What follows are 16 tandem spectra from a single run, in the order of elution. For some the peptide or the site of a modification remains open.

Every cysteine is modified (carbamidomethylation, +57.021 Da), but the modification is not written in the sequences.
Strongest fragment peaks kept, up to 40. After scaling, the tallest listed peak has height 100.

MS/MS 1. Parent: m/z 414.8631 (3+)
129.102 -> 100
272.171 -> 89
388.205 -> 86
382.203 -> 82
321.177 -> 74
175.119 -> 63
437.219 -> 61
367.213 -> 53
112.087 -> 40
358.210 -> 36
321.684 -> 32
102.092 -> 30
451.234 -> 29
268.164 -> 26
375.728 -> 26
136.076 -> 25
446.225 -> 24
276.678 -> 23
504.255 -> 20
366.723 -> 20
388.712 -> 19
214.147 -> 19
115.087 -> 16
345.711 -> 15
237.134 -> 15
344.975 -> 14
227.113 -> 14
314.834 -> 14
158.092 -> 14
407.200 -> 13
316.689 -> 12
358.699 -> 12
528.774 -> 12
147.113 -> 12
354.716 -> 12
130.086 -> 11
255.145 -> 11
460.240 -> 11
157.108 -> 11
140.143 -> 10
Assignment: SRGSPRYS(ph)PR (0.90)
Mods: phosphorylation on S8
Cleavages seen: 3 of 9
Neutral mass: 1241.567 Da
Peak identities:
175.119	y1
272.171	y2
321.177	b6^2
157.108	y1-H2O
158.092	y1-NH3
255.145	y2-NH3
504.255	y4-H3PO4
451.234	y8-H3PO4^2
227.113	b2-NH3
437.219	b8-H3PO4^2
382.203	precursor-H3PO4^3
112.087	immonium R-NH3
136.076	immonium Y

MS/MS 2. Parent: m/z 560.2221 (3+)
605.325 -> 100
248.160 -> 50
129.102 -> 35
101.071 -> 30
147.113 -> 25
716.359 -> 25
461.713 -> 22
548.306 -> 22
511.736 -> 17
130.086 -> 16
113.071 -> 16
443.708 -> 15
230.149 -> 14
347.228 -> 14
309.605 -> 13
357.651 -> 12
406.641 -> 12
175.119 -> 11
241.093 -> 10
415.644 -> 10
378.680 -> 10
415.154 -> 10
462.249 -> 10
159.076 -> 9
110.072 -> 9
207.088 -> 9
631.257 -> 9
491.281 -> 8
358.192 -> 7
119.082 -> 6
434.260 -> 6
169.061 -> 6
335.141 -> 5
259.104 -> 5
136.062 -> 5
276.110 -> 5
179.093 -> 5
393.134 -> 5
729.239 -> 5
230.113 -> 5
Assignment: ASSHS(ph)S(ph)QTQGGGSVTK (0.20); alternatively ASS(ph)HSS(ph)QTQGGGSVTK (0.20); alternatively ASS(ph)HS(ph)SQTQGGGSVTK (0.15); alternatively ASSHSS(ph)QT(ph)QGGGSVTK (0.10)
The doubt is over which residue is modified.
Neutral mass: 1677.644 Da
Peak identities for the first candidate:
147.113	y1
248.160	y2
347.228	y3
434.260	y4
491.281	y5
548.306	y6
605.325	y7
159.076	b2
129.102	y1-H2O
130.086	y1-NH3
230.149	y2-H2O
716.359	y8-NH3
358.192	y8-H2O^2
230.113	QT internal
259.104	GGGS internal
101.071	immonium Q
110.072	immonium H

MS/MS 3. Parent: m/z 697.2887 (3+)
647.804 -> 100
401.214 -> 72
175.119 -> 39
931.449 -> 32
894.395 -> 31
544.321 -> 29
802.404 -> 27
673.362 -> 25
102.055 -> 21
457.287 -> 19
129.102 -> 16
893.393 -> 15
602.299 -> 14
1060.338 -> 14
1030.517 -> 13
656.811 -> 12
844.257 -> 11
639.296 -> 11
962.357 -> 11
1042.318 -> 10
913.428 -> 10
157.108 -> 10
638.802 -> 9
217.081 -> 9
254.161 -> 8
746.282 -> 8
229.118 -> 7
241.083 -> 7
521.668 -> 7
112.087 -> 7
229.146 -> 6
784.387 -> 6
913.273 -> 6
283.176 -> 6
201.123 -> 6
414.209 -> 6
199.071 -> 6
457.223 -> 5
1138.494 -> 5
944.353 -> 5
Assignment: SRS(ph)TCGDSEVEEESPGKR (0.45); alternatively SRST(ph)CGDSEVEEESPGKR (0.35); alternatively S(ph)RSTCGDSEVEEESPGKR (0.20)
The doubt is over which residue is modified.
Neutral mass: 2088.844 Da
Peak identities for the first candidate:
175.119	y1
457.287	y4
229.146	y4^2
544.321	y5
673.362	y6
802.404	y7
931.449	y8
1030.517	y9
844.257	b7
1060.338	b9
157.108	y1-H2O
784.387	y7-H2O
913.428	y8-H2O
457.223	y8-H2O^2
414.209	b4-H3PO4
746.282	b7-H3PO4
962.357	b9-H3PO4
1042.318	b9-H2O
521.668	b9-H2O^2
199.071	SE-H2O internal
201.123	EV-CO internal
217.081	SE internal
229.118	EV internal
283.176	PGK internal
102.055	immonium E
112.087	immonium R-NH3

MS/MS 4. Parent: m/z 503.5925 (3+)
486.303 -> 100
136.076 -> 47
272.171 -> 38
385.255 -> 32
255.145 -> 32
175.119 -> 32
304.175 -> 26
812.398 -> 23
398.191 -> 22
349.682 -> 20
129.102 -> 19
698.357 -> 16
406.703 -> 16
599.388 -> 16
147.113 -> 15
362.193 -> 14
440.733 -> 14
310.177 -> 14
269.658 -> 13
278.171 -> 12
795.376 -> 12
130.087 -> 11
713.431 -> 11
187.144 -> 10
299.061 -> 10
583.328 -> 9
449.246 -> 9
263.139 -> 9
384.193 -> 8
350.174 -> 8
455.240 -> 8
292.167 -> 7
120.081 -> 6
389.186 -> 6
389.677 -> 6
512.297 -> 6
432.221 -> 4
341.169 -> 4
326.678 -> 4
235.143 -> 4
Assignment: KRSAS(ph)ADNLTLPR (0.60); alternatively KRS(ph)ASADNLTLPR (0.40)
The doubt is over which residue is modified.
Neutral mass: 1507.756 Da
Peak identities for the first candidate:
175.119	y1
272.171	y2
385.255	y3
486.303	y4
599.388	y5
713.431	y6
255.145	y2-NH3
235.143	y4-NH3^2
512.297	b5-H3PO4
583.328	b6-H3PO4
292.167	b6-H3PO4^2
698.357	b7-H3PO4
349.682	b7-H3PO4^2
812.398	b8-H3PO4
406.703	b8-H3PO4^2

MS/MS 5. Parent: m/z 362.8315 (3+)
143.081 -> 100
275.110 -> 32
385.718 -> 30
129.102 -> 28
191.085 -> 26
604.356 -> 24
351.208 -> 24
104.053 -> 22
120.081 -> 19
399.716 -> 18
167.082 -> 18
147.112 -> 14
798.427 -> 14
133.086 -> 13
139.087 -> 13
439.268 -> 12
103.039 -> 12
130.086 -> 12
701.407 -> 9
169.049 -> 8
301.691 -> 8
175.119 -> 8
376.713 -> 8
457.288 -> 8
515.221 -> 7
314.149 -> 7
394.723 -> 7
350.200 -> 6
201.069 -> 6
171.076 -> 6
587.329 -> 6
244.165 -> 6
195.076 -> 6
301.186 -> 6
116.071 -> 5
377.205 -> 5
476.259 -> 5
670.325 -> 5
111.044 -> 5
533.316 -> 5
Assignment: S(ph)MSPFRGPK (0.55); alternatively SMS(ph)PFRGPK (0.40)
The doubt is over which residue is modified.
Neutral mass: 1085.473 Da
Peak identities for the first candidate:
147.112	y1
244.165	y2
301.186	y3
457.288	y4
604.356	y5
701.407	y6
351.208	y6^2
394.723	y7^2
129.102	y1-H2O
130.086	y1-NH3
587.329	y5-NH3
385.718	y7-H2O^2
201.069	b2-H3PO4
104.053	immonium M
120.081	immonium F

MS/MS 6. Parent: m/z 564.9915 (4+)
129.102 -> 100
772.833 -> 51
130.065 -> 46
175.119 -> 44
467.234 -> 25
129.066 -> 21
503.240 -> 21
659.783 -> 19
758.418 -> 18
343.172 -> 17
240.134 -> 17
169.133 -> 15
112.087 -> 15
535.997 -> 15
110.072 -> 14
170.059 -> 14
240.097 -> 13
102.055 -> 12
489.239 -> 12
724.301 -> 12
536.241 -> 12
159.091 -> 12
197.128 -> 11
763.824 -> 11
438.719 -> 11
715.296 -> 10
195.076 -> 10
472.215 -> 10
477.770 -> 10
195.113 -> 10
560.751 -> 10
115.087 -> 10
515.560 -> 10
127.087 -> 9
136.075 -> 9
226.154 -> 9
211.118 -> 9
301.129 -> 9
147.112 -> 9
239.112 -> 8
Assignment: QQTEKPES(ph)EDEWERTER (0.90)
Mods: phosphorylation on S8
Cleavages seen: 4 of 16
Neutral mass: 2255.937 Da
Peak identities:
175.119	y1
438.719	y6^2
503.240	y7^2
560.751	y8^2
659.783	y10-H3PO4^2
724.301	y11-H3PO4^2
772.833	y12-H3PO4^2
239.112	b2-H2O
240.097	b2-NH3
102.055	immonium E
112.087	immonium R-NH3
159.091	immonium W

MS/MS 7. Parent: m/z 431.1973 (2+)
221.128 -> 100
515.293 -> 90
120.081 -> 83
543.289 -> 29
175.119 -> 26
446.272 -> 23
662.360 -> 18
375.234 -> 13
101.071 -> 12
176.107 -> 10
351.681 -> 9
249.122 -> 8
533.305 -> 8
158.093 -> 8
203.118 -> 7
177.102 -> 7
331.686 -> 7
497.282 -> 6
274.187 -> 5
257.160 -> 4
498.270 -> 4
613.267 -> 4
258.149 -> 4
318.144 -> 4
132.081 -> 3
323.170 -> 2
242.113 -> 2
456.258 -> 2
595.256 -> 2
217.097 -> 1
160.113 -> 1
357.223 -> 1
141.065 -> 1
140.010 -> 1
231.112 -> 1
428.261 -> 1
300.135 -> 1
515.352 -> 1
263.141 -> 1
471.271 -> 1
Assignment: TFS(ph)ATVR (0.99)
Mods: phosphorylation on S3
Cleavages seen: 5 of 6
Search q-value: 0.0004
Neutral mass: 860.380 Da
Peak identities:
175.119	y1
274.187	y2
375.234	y3
446.272	y4
613.267	y5
249.122	b2
158.093	y1-NH3
257.160	y2-NH3
357.223	y3-H2O
428.261	y4-H2O
515.293	y5-H3PO4
595.256	y5-H2O
258.149	y5-H3PO4^2
662.360	y6-H3PO4
331.686	y6-H3PO4^2
231.112	b2-H2O
318.144	b3-H3PO4
221.128	a2
120.081	immonium F

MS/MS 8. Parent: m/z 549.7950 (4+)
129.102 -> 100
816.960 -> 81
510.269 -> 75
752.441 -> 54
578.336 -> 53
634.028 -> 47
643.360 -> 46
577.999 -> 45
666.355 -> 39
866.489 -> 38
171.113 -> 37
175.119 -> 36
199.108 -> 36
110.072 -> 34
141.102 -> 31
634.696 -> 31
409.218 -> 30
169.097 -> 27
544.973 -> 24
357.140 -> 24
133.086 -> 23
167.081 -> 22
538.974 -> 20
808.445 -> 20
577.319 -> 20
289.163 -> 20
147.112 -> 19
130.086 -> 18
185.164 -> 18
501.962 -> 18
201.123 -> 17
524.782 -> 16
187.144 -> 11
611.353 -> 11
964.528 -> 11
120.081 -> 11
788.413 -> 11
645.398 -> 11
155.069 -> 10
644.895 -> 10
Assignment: TPS(ph)VVESQKRPLKGVTFSR (0.70); alternatively T(ph)PSVVESQKRPLKGVTFSR (0.30)
The doubt is over which residue is modified.
Neutral mass: 2195.151 Da
Peak identities for the first candidate:
175.119	y1
409.218	y3
510.269	y4
666.355	y6
644.895	y11^2
752.441	y13^2
501.962	y13^3
816.960	y14^2
544.973	y14^3
866.489	y15^2
577.999	y15^3
199.108	b2
808.445	y14-NH3^2
171.113	a2
201.123	VT internal
120.081	immonium F
578.336	y15^3+i
645.398	y11^2+i

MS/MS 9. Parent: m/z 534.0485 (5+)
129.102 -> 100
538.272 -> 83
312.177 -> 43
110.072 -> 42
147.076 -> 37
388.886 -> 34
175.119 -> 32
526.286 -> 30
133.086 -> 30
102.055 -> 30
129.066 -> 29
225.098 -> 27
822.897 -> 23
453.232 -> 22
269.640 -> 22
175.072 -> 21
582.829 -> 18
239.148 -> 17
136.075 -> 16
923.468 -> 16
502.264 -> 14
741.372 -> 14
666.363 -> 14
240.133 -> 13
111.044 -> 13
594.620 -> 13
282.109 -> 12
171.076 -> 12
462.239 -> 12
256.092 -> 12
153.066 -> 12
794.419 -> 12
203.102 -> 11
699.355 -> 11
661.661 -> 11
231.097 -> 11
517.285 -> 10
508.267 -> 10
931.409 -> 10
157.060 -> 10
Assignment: SSSTELLS(ph)HYDSDIKEQKPEHR (0.30); alternatively SSS(ph)TELLSHYDSDIKEQKPEHR (0.25); alternatively SSST(ph)ELLSHYDSDIKEQKPEHR (0.15); alternatively S(ph)SSTELLSHYDSDIKEQKPEHR (0.10)
The doubt is over which residue is modified.
Neutral mass: 2665.206 Da
Peak identities for the first candidate:
175.119	y1
312.177	y2
538.272	y4
269.640	y4^2
666.363	y5
794.419	y6
923.468	y7
462.239	y7^2
526.286	y8^2
582.829	y9^2
388.886	y9^3
741.372	y12^2
822.897	y13^2
594.620	y14^3
175.072	b2
453.232	y7-H2O^2
517.285	y8-H2O^2
157.060	b2-H2O
147.076	a2
203.102	TE-CO internal
231.097	TE internal
102.055	immonium E
110.072	immonium H
136.075	immonium Y

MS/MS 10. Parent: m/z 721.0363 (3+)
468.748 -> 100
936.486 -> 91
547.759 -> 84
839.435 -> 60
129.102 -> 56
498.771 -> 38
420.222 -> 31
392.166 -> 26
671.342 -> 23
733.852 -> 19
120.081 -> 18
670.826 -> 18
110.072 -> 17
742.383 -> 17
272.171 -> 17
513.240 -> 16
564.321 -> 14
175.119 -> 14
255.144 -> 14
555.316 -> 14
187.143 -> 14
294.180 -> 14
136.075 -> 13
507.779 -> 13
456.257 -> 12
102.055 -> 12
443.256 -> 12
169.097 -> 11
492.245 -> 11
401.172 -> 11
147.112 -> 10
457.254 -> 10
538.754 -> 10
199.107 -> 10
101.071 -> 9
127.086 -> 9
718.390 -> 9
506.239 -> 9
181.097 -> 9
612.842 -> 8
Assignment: RRYSAS(ph)PLTLPPAGSAPSPR (0.85); alternatively RRYS(ph)ASPLTLPPAGSAPSPR (0.15)
The doubt is over which residue is modified.
Mods: phosphorylation on S6
Cleavages seen: 9 of 19
Neutral mass: 2160.087 Da
Peak identities for the first candidate:
175.119	y1
272.171	y2
456.257	y4
671.342	y7
742.383	y8
839.435	y9
420.222	y9^2
936.486	y10
468.748	y10^2
401.172	b6^2
506.239	b8^2
255.144	y2-NH3
392.166	b6-H2O^2
457.254	b8-H3PO4^2
507.779	b9-H3PO4^2
547.759	b9-H2O^2
564.321	b10-H3PO4^2
612.842	b11-H3PO4^2
169.097	PA internal
136.075	immonium Y

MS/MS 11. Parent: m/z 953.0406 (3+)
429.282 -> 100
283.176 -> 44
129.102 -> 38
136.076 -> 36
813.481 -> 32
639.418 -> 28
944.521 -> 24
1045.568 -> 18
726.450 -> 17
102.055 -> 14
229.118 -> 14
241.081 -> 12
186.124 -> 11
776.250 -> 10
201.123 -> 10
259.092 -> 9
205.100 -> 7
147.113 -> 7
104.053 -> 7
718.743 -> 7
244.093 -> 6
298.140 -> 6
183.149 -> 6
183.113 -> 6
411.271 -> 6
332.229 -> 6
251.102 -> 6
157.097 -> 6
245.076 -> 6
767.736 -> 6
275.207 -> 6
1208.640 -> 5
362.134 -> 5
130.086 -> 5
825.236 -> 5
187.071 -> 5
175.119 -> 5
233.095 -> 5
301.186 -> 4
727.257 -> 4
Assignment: LDS(ph)SEMDHS(ph)ENEDYTMSSPLPGKK (0.40); alternatively LDS(ph)S(ph)EMDHSENEDYTMSSPLPGKK (0.35); alternatively LDSS(ph)EMDHS(ph)ENEDYTMSSPLPGKK (0.20)
The doubt is over which residue is modified.
Neutral mass: 2856.100 Da
Peak identities for the first candidate:
147.113	y1
275.207	y2
332.229	y3
429.282	y4
639.418	y6
726.450	y7
813.481	y8
944.521	y9
1045.568	y10
1208.640	y11
229.118	b2
825.236	b13^2
129.102	y1-H2O
130.086	y1-NH3
411.271	y4-H2O
298.140	b3-H3PO4
718.743	b12-H3PO4^2
776.250	b13-H3PO4^2
201.123	a2
186.124	GK internal
205.100	TM-CO internal
233.095	TM internal
244.093	EN internal
245.076	ED internal
283.176	PGK internal
102.055	immonium E
104.053	immonium M
136.076	immonium Y

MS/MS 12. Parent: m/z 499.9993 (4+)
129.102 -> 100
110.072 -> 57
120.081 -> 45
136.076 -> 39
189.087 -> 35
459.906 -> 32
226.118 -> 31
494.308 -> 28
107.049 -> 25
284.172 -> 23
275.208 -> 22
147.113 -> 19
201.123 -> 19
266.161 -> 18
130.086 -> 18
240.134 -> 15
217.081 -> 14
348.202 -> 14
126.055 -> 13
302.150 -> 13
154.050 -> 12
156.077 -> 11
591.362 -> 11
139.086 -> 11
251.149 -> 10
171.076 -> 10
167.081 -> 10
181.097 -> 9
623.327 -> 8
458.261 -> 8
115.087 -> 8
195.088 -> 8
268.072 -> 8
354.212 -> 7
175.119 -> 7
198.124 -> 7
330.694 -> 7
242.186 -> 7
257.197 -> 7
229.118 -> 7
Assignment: SEKLKDLFDYS(ph)PPLHK (0.85)
Mods: phosphorylation on S11
Cleavages seen: 6 of 15
Neutral mass: 1995.968 Da
Peak identities:
147.113	y1
284.172	y2
494.308	y4
591.362	y5
217.081	b2
458.261	b4
129.102	y1-H2O
130.086	y1-NH3
266.161	y2-H2O
330.694	y6-H3PO4^2
189.087	a2
201.123	DL-CO internal
229.118	DL internal
242.186	KL internal
251.149	LH internal
348.202	PLH internal
110.072	immonium H
120.081	immonium F
136.076	immonium Y

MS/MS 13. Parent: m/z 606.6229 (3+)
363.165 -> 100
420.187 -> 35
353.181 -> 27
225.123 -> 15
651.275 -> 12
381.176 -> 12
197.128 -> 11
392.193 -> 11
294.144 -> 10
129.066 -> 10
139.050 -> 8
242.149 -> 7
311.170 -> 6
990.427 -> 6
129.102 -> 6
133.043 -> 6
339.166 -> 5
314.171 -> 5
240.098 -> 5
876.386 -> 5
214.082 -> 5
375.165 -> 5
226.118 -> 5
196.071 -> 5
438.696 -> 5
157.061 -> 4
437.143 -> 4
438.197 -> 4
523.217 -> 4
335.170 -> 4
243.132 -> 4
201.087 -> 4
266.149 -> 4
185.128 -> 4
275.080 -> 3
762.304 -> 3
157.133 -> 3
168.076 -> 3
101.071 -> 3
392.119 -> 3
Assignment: GALEALLCGGPQGACSEK (0.90)
Mods: only the fixed ones
Cleavages seen: 6 of 17
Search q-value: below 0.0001
Neutral mass: 1816.847 Da
Peak identities:
523.217	y4
651.275	y6
876.386	y8
438.696	y8^2
990.427	y10
129.066	b2
242.149	b3
129.102	y1-H2O
762.304	y7-NH3
353.181	b4-H2O
101.071	a2
275.080	CGG internal
314.171	ALE internal
133.043	immonium C(cam)

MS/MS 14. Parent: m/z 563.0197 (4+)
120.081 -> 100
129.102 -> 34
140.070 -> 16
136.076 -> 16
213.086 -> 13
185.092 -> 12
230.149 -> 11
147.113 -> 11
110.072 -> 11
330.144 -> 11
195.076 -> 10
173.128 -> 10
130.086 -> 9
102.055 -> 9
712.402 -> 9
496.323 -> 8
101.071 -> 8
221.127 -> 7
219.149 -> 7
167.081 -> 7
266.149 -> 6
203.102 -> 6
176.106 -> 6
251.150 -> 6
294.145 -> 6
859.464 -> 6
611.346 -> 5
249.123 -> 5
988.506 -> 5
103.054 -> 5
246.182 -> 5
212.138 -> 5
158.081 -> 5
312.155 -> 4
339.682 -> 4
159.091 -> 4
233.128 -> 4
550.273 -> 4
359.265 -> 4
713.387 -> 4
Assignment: ETVFTKS(ph)PYQEFTDHLVK (0.60); alternatively ET(ph)VFTKSPYQEFTDHLVK (0.10); alternatively ETVFTKSPY(ph)QEFTDHLVK (0.10); alternatively ETVFT(ph)KSPYQEFTDHLVK (0.05)
The doubt is over which residue is modified.
Neutral mass: 2248.050 Da
Peak identities for the first candidate:
147.113	y1
246.182	y2
359.265	y3
496.323	y4
611.346	y5
712.402	y6
859.464	y7
988.506	y8
129.102	y1-H2O
130.086	y1-NH3
550.273	y9-NH3^2
213.086	b2-H2O
312.155	b3-H2O
102.055	a1
203.102	a2
212.138	TK-H2O internal
221.127	FT-CO internal
230.149	TK internal
249.123	FT internal
251.150	HL internal
101.071	immonium Q
110.072	immonium H
120.081	immonium F
136.076	immonium Y

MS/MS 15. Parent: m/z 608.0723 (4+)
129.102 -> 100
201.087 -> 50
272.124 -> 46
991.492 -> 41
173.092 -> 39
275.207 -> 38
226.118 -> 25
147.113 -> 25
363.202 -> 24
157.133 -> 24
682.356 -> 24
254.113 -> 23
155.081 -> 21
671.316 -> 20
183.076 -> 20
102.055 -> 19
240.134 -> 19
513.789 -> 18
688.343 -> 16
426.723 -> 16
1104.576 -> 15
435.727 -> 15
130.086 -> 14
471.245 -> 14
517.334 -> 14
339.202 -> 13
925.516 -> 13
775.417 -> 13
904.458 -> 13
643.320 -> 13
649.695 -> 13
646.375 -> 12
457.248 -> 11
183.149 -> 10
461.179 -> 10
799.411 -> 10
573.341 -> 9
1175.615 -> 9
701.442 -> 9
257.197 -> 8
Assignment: EAALPPVS(ph)PLKAALSEEELEKK (0.99)
Mods: phosphorylation on S8
Cleavages seen: 12 of 21
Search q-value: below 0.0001
Neutral mass: 2428.260 Da
Peak identities:
147.113	y1
275.207	y2
517.334	y4
646.375	y5
775.417	y6
904.458	y7
991.492	y8
1104.576	y9
1175.615	y10
682.356	y18^3
201.087	b2
272.124	b3
129.102	y1-H2O
130.086	y1-NH3
257.197	y2-H2O
925.516	y17-H3PO4^2
183.076	b2-H2O
254.113	b3-H2O
102.055	a1
173.092	a2
461.179	PPVS(ph) internal
671.316	PPVS(ph)PL internal

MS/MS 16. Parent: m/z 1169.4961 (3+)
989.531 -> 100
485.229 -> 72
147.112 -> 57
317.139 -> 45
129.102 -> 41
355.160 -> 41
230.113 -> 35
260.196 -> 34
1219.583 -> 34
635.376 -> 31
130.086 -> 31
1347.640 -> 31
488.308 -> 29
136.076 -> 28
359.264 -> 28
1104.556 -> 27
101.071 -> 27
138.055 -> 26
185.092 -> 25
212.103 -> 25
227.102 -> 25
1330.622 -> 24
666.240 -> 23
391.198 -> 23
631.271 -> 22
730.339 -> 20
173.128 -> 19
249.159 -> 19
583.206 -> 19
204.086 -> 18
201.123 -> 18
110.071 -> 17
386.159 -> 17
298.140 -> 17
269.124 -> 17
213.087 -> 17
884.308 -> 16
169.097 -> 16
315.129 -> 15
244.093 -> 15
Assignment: RCS(ph)VT(ph)SMESTVSSGTQTTVQDDPEQFEVIK (0.30); alternatively RCS(ph)VTS(ph)MESTVSSGTQTTVQDDPEQFEVIK (0.25); alternatively RCS(ph)VTSMES(ph)TVSSGTQTTVQDDPEQFEVIK (0.05); alternatively RCS(ph)VTSMESTVS(ph)SGTQTTVQDDPEQFEVIK (0.05)
The doubt is over which residue is modified.
Neutral mass: 3505.466 Da
Peak identities for the first candidate:
147.112	y1
260.196	y2
359.264	y3
488.308	y4
635.376	y5
989.531	y8
1104.556	y9
1219.583	y10
1347.640	y11
317.139	b2
583.206	b4
129.102	y1-H2O
130.086	y1-NH3
1330.622	y11-NH3
386.159	b3-H3PO4
485.229	b4-H3PO4
666.240	b5-H3PO4
884.308	b7-H3PO4
173.128	TV-CO internal
185.092	DP-CO internal
201.123	TV internal
212.103	TQ-H2O internal
213.087	DP internal
227.102	PE internal
230.113	TQ internal
244.093	QD internal
355.160	PEQ internal
631.271	PEQFE internal
730.339	PEQFEV internal
101.071	immonium Q

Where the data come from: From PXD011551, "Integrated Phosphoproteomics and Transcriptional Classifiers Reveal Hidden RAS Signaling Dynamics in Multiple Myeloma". Species of origin: Homo sapiens. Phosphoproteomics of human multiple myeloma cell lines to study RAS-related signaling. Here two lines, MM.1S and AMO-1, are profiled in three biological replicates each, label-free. Recorded for this sample: health: multiple myeloma; strain: AMO-1; extract: phosphopeptide enrichment (Fe3+-IMAC). The proteins had been digested by trypsin. Run on Q Exactive Plus, fragmented with HCD.